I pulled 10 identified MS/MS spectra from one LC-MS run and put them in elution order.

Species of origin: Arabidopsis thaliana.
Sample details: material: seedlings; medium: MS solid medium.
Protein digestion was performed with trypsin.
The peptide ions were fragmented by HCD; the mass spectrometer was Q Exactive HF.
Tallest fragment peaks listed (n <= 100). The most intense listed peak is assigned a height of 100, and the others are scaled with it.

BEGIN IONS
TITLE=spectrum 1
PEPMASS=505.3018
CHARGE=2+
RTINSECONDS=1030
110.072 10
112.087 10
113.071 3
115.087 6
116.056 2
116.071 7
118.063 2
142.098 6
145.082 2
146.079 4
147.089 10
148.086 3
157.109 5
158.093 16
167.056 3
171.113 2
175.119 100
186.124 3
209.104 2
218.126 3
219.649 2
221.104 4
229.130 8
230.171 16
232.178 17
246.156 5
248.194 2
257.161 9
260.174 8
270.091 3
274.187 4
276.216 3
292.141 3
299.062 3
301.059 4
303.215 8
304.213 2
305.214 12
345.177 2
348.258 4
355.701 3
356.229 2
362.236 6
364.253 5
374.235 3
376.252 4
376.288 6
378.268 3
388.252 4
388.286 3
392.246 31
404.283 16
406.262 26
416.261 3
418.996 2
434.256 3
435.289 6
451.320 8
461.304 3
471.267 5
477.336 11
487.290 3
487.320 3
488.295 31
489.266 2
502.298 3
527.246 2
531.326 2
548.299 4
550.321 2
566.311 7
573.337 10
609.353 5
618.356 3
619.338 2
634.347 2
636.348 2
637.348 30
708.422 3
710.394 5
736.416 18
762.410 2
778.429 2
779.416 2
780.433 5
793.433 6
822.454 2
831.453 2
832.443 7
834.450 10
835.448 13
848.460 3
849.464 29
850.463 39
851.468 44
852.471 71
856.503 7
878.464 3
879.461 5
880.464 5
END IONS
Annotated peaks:
ion	m/z
y1 +R	175.119
y2 +V	274.187
y5 +SAV	531.326
y6 +S	618.356
b1 +[+304.2071]-S	392.246
b3 +SS	566.311
b4 +A	637.348
b5 +V	736.416
y1-H2O	157.109
y1-NH3	158.093
y2-NH3	257.161
y3-NH3	356.229
b3-H2O	548.299
b4-H2O	619.338
a1	364.253
a4	609.353
a5	708.422
int SSAV	345.177
imm(R-NH3)	112.087
cleaved tag	305.214
Proposed peptide: [+304.2071]-SSSAVVR
Confidence: 99%
Other candidates: none close
Chemical formula: C36[13C]7H77N11[15N]2O14; Bonds covered: 6 of 6; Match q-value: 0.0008

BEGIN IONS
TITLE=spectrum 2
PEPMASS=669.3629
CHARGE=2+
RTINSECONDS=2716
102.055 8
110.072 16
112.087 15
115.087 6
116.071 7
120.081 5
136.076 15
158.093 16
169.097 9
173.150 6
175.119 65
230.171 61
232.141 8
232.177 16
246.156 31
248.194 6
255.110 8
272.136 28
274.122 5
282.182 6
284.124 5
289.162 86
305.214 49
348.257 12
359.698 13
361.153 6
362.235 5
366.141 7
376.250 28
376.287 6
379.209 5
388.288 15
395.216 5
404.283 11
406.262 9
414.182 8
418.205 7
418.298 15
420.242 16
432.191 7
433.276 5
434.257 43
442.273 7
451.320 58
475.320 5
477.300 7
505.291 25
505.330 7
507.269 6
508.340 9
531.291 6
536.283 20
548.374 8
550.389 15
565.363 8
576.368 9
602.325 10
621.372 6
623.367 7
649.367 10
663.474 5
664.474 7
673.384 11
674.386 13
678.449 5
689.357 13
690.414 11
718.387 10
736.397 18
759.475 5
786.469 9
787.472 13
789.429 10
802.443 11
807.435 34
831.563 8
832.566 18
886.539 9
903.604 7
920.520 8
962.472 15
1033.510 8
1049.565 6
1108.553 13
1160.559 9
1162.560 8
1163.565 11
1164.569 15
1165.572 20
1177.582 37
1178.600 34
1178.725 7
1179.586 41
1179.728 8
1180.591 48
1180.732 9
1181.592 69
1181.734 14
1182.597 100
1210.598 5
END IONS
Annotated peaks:
ion	m/z
y1 +R	175.119
y2 +N	289.162
y3 +E	418.205
y4 +I	531.291
y5 +A	602.325
y6 +S	689.357
y7 +L	802.443
y8 +C[+57.0215]	962.472
b1 +[+304.2071]-A	376.250
b2 +C[+57.0215]	536.283
b3 +L	649.367
b4 +S	736.397
b5 +A	807.435
b6 +I	920.520
b7 +E	1049.565
y1-NH3	158.093
y2-NH3	272.136
b4-H2O	718.387
b5-H2O	789.429
a1	348.257
a3	621.372
int C[+57.0215]LS	361.153
int C[+57.0215]LSA	432.191
imm(E)	102.055
imm(R-NH3)	112.087
cleaved tag	305.214
Proposed peptide: [+304.2071]-AC[+57.0215]LSAIENR
Confidence: 99%
Other candidates: none close
Chemical formula: C49[13C]7H97N15[15N]2O18S; Bonds covered: 8 of 8; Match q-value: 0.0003
Likely interfering peptide: [+304.2071]-EAPAIVK[+304.2071] (2+), giving y1 451.320, b2 505.291, y2 550.389, y3 663.474, b4 673.384, b5 786.469, y5 831.563

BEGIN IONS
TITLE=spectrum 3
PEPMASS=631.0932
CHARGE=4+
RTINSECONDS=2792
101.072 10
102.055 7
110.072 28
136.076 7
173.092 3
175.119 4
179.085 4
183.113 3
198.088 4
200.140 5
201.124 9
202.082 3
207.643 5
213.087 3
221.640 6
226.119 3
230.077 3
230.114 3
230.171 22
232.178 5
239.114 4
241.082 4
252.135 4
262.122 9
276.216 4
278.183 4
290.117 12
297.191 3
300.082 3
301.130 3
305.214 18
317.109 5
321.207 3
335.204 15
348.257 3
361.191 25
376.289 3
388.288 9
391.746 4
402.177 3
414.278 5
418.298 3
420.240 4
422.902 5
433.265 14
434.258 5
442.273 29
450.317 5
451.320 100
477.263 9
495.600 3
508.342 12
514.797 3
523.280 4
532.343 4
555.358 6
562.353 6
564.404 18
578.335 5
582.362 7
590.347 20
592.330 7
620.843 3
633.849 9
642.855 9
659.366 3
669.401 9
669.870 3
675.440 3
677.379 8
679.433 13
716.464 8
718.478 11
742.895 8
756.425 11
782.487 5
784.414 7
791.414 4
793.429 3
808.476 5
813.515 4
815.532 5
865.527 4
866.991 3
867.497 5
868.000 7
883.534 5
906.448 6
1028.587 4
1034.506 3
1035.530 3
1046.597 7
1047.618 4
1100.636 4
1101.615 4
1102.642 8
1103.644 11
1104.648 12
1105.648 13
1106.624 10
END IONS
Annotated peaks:
ion	m/z
y1 +K[+304.2071]	451.320
y2 +I	564.404
y3 +D	679.433
y4 +E	808.476
b1 +[+304.2071]-H	442.273
b1 2+	221.640
b2 +L	555.358
b2 2+	278.183
b3 +N	669.401
b3 2+	335.204
b4 +L	782.487
b4 2+	391.746
b5 +T	883.534
b6 +Y	1046.597
b7 2+ +H	592.330
b8 2+ +T	642.855
b10 2+ +AE	742.895
b10 3+	495.600
b5-H2O	865.527
b5-H2O 2+	433.265
b6-H2O	1028.587
b6-H2O 2+	514.797
b8-H2O 2+	633.849
b11-H2O 2+	784.414
a1	414.278
int TA	173.092
int TQ	230.114
int HT	239.114
int YH	301.130
int TYH	402.177
imm(Q)	101.072
imm(E)	102.055
imm(H)	110.072
imm(Y)	136.076
cleaved tag	305.214
Proposed peptide: [+304.2071]-HLNLTYHTAETQEDIK[+304.2071]
Confidence: 99%
Other candidates: none close
Chemical formula: C99[13C]14H179N25[15N]4O35; Bonds covered: 13 of 15; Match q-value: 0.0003

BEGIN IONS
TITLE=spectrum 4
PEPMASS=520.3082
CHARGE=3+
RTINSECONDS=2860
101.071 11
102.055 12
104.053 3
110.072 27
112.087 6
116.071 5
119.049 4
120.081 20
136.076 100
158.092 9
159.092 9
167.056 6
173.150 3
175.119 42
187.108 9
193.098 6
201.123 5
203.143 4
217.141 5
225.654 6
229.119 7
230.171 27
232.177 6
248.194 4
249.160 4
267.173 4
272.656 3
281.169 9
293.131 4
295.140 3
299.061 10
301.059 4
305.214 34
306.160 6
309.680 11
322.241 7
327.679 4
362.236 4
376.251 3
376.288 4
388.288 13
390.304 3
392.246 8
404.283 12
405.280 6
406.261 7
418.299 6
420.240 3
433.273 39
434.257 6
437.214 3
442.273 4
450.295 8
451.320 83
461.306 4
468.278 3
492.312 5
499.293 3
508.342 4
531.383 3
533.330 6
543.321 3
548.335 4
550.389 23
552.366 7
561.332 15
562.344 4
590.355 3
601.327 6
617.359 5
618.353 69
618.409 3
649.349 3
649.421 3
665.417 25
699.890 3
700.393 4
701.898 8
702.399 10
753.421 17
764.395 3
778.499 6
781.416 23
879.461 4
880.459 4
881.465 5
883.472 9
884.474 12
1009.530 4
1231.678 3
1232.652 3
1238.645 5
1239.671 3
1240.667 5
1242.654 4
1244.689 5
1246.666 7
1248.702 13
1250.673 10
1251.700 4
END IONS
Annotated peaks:
ion	m/z
y1 +K[+304.2071]	451.320
y2 +V	550.389
y3 +D	665.417
y4 +I	778.499
b1 +[+304.2071]-Q	433.273
b2 +Q	561.332
b3 +G	618.353
b4 +Y	781.416
b6 +ID	1009.530
b2-H2O	543.321
b3-NH3	601.327
b4-NH3	764.395
a1	405.280
a3	590.355
a4	753.421
int ID-CO	201.123
int ID	229.119
imm(Q)	101.071
imm(Y)	136.076
cleaved tag	305.214
Proposed peptide: [+304.2071]-QQGYIDVK[+304.2071]
Confidence: 99%
Other candidates: none close
Chemical formula: C58[13C]14H117N13[15N]4O20; Bonds covered: 7 of 7; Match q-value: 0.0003

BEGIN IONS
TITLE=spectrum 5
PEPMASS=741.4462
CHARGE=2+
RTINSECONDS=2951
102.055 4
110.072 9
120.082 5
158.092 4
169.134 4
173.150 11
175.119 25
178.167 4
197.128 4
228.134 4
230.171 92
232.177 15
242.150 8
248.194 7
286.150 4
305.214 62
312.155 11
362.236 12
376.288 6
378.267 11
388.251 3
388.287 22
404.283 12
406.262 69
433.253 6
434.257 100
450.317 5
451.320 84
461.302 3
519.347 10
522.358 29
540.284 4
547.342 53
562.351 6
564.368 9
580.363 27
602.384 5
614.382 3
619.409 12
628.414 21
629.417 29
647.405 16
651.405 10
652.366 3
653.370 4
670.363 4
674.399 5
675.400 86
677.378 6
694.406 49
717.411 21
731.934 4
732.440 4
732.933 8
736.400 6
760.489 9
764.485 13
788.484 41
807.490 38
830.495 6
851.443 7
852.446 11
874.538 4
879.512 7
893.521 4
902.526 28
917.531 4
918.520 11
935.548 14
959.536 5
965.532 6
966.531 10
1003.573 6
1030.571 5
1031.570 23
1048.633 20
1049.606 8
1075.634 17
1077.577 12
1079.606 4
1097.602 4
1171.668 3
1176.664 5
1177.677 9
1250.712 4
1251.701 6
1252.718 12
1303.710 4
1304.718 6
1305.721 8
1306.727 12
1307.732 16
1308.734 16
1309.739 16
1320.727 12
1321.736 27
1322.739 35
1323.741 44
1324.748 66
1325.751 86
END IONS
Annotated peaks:
ion	m/z
y1 +K[+304.2071]	451.320
y2 +E	580.363
y3 +N	694.406
y4 +L	807.490
y5 +Q	935.548
y6 +L	1048.633
b1 +[+304.2071]-E	434.257
b2 +L	547.342
b3 +Q	675.400
b4 +L	788.484
b5 +N	902.526
b6 +E	1031.570
y2-H2O	562.351
y3-NH3	677.378
y5-H2O	917.531
y5-NH3	918.520
a1	406.262
a2	519.347
a3	647.405
a4	760.489
a5	874.538
a6	1003.573
precursor-H2O 2+	732.440
precursor-NH3 2+	732.933
imm(E)	102.055
cleaved tag	305.214
Proposed peptide: [+304.2071]-ELQLNEK[+304.2071]
Confidence: 99%
Other candidates: none close
Chemical formula: C53[13C]14H114N12[15N]4O20; Bonds covered: 6 of 6; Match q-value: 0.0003

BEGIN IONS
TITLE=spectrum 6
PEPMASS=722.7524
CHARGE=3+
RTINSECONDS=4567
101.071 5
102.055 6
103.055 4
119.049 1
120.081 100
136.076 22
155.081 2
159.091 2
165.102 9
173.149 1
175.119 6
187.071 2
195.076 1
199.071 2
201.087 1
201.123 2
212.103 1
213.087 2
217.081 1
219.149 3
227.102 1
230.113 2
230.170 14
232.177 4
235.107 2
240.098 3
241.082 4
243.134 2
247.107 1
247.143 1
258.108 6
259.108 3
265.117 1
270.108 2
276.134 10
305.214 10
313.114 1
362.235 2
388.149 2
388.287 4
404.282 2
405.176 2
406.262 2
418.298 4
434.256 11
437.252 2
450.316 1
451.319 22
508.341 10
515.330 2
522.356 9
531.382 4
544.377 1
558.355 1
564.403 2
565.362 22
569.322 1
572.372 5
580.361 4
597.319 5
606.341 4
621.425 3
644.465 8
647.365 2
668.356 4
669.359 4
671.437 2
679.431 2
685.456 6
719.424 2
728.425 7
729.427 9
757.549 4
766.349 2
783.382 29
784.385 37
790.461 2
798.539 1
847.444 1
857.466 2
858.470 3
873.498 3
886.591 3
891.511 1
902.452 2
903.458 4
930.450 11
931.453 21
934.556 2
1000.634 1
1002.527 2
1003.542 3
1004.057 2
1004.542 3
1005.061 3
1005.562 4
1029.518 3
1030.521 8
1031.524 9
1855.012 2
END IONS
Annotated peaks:
ion	m/z
y1 +K[+304.2071]	451.319
y2 +A	522.356
y3 +V	621.425
b1 +[+304.2071]-L	418.298
b2 +L	531.382
b3 +I	644.465
b4 +L	757.549
b5 +E	886.591
b7 +GG	1000.634
imm(E)	102.055
cleaved tag	305.214
Proposed peptide: [+304.2071]-LLILEGGSEEAEVAK[+304.2071]
Confidence: 90%
Other candidates: none close
Chemical formula: C84[13C]14H166N18[15N]4O31; Bonds covered: 9 of 14; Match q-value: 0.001

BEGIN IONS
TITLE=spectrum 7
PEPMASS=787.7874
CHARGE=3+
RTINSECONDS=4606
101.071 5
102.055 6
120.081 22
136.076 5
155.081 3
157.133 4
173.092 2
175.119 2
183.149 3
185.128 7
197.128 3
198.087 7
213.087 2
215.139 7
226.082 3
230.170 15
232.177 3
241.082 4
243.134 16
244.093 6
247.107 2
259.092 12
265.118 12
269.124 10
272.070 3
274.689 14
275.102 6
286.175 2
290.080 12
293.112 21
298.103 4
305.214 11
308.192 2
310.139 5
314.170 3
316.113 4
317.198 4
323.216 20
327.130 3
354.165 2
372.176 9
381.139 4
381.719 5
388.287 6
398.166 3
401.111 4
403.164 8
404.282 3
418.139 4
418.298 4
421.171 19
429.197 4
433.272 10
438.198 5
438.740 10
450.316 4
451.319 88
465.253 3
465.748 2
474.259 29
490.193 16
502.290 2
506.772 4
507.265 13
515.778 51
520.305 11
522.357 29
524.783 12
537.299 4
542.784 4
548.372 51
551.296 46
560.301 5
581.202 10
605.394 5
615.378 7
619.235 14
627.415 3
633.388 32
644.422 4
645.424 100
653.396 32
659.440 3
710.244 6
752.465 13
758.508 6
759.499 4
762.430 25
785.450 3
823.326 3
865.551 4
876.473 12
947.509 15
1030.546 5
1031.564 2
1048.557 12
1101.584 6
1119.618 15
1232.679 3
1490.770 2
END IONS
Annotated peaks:
ion	m/z
y1 +K[+304.2071]	451.319
y2 +P	548.372
y2 2+	274.689
y3 +P	645.424
y3 2+	323.216
y4 +L	758.508
b1 +[+304.2071]-Q	433.272
b2 +S	520.305
b3 +I	633.388
b4 +E	762.430
b5 +N	876.473
b6 +A	947.509
b7 +T	1048.557
b9 +AL	1232.679
b11 +EE	1490.770
y3-H2O	627.415
b2-H2O	502.290
b3-H2O	615.378
b7-H2O	1030.546
b8-H2O	1101.584
a3	605.394
int AT-H2O	155.081
int AL-CO	157.133
int AT	173.092
int AL	185.128
int IE-CO	215.139
int EN-H2O	226.082
int EE-H2O	241.082
int IE	243.134
int EN	244.093
int EE	259.092
int TAL	286.175
int ALE	314.170
int LEE-H2O	354.165
int LEE	372.176
imm(Q)	101.071
imm(E)	102.055
cleaved tag	305.214
Proposed peptide: [+304.2071]-QSIENATALEELLPPK[+304.2071]
Confidence: 99%
Other candidates: none close
Chemical formula: C93[13C]14H179N21[15N]4O33; Bonds covered: 13 of 15; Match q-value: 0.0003

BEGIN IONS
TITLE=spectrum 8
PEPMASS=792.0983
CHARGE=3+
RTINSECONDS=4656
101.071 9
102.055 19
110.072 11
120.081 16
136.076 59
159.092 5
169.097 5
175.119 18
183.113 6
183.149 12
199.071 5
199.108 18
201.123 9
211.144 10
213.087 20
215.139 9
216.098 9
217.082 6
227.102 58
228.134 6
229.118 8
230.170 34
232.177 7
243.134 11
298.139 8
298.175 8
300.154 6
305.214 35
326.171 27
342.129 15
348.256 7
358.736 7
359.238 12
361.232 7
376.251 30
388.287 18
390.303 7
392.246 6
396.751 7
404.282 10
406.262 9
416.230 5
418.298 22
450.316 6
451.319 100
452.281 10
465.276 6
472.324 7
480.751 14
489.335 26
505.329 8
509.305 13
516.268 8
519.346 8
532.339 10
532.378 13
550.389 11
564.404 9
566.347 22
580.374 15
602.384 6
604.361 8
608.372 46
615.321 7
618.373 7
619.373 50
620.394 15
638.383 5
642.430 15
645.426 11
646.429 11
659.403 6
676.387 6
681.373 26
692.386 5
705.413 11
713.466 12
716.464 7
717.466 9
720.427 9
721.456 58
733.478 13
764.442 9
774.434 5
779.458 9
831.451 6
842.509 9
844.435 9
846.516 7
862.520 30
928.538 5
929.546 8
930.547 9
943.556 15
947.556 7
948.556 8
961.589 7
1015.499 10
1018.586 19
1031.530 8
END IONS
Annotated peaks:
ion	m/z
y1 +K[+304.2071]	451.319
y2 +D	566.347
y3 +D	681.373
y4 +Y	844.435
y6 +GN	1015.499
b1 +[+304.2071]-F	452.281
b2 +G	509.305
b3 +V	608.372
b4 +L	721.456
b7 +APE	1018.586
a3	580.374
int APE	298.139
int LEG	300.154
int PEV	326.171
imm(E)	102.055
imm(F)	120.081
imm(Y)	136.076
cleaved tag	305.214
Proposed peptide: [+304.2071]-FGVLAPEVLEGNYDDK[+304.2071]
Confidence: 99%
Other candidates: none close
Chemical formula: C96[13C]14H170N20[15N]4O33; Bonds covered: 10 of 15; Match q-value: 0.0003

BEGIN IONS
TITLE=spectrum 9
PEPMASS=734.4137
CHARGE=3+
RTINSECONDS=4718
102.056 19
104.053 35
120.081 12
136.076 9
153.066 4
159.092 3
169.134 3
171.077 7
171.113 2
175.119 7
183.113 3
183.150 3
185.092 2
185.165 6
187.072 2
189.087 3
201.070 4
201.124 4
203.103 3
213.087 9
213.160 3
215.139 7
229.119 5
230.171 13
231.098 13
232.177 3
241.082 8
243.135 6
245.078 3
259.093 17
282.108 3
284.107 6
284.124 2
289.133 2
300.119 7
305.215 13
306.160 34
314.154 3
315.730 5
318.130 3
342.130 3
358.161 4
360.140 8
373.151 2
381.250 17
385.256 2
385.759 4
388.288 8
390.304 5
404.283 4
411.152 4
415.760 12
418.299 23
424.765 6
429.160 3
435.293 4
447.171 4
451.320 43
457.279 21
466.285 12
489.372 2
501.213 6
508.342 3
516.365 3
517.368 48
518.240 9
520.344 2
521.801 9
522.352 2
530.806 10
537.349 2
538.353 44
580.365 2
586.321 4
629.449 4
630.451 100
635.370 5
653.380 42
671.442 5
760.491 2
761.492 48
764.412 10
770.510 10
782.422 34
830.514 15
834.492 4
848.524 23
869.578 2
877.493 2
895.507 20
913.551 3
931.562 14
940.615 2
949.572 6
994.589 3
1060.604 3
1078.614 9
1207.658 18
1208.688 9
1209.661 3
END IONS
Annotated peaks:
ion	m/z
y1 +K[+304.2071]	451.320
y2 +S	538.353
y3 +D	653.380
y4 +E	782.422
y5 +L	895.507
b1 +[+304.2071]-L	418.299
b2 +V	517.368
b3 +L	630.451
b4 +M	761.492
b5 +S	848.524
b6 +T	949.572
b7 +E	1078.614
b8 +E	1207.658
y2-H2O	520.344
y3-H2O	635.370
y4-H2O	764.412
y5-H2O	877.493
b5-H2O	830.514
b6-H2O	931.562
b7-H2O	1060.604
a1	390.304
a2	489.372
int ST-H2O	171.077
int VL-CO	185.165
int ST	189.087
int EV-CO	201.124
int TE-CO	203.103
int TE-H2O	213.087
int VL	213.160
int LE-CO	215.139
int EV	229.119
int TE	231.098
int EE-H2O	241.082
int LE	243.135
int ED	245.078
int EE	259.093
int STE-H2O	300.119
int STE	318.130
int TEE-H2O	342.130
int EEV	358.161
int TEE	360.140
int STEE	447.171
imm(E)	102.056
imm(M)	104.053
cleaved tag	305.215
Proposed peptide: [+304.2071]-LVLMSTEEVLEDSK[+304.2071]
Confidence: 99%
Other candidates: none close
Chemical formula: C84[13C]14H167N17[15N]4O32S; Bonds covered: 13 of 13; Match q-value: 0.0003

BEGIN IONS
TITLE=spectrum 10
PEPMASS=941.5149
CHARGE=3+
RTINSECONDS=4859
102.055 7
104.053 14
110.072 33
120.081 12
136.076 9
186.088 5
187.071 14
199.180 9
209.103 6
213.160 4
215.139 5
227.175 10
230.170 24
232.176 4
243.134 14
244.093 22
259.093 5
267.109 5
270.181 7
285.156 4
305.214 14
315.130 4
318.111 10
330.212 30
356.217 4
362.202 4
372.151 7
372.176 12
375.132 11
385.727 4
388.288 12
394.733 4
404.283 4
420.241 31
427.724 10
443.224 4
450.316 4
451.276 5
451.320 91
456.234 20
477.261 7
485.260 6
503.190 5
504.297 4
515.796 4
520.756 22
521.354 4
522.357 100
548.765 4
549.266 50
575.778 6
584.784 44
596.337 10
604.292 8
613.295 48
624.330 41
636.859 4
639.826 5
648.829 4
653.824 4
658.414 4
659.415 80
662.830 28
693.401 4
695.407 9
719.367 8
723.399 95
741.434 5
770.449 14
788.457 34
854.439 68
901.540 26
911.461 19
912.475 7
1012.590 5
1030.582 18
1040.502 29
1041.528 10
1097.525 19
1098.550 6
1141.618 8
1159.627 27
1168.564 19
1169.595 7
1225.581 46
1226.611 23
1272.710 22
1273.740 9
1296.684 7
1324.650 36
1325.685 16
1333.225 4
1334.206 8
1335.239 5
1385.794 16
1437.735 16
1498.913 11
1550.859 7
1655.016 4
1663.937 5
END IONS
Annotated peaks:
ion	m/z
y1 +K[+304.2071]	451.320
y2 +A	522.357
y3 +H	659.415
y3 2+	330.212
y4 +E	788.457
y4 2+	394.733
y5 +L	901.540
y5 2+	451.276
y6 +E	1030.582
y6 2+	515.796
y7 +E	1159.627
y8 +L	1272.710
y8 2+	636.859
y9 +L	1385.794
y9 2+	693.401
b1 +[+304.2071]-D	420.241
b2 +G	477.261
b3 +F	624.330
b4 +V	723.399
b5 +M	854.439
b6 +G	911.461
b7 +E	1040.502
b8 +G	1097.525
b9 +A	1168.564
b10 +G	1225.581
b11 +V	1324.650
b12 +L	1437.735
y4-H2O	770.449
y4-H2O 2+	385.727
y7-H2O	1141.618
y10-NH3 2+	741.434
a3	596.337
a4	695.407
int GAG	186.088
int GE	187.071
int LL-CO	199.180
int HA	209.103
int VL	213.160
int LE-CO	215.139
int LL	227.175
int LE	243.134
int GEG	244.093
int EE	259.093
int EH	267.109
int GVL	270.181
int GAGV	285.156
int GEGA	315.130
int MGE	318.111
int LLE	356.217
int LEE	372.176
int MGEG	375.132
int LLEE	485.260
imm(E)	102.055
imm(M)	104.053
imm(H)	110.072
imm(F)	120.081
cleaved tag	305.214
Proposed peptide: [+304.2071]-DGFVMGEGAGVLLLEELEHAK[+304.2071]
Confidence: 99%
Other candidates: none close
Chemical formula: C114[13C]14H206N26[15N]4O38S; Bonds covered: 20 of 20; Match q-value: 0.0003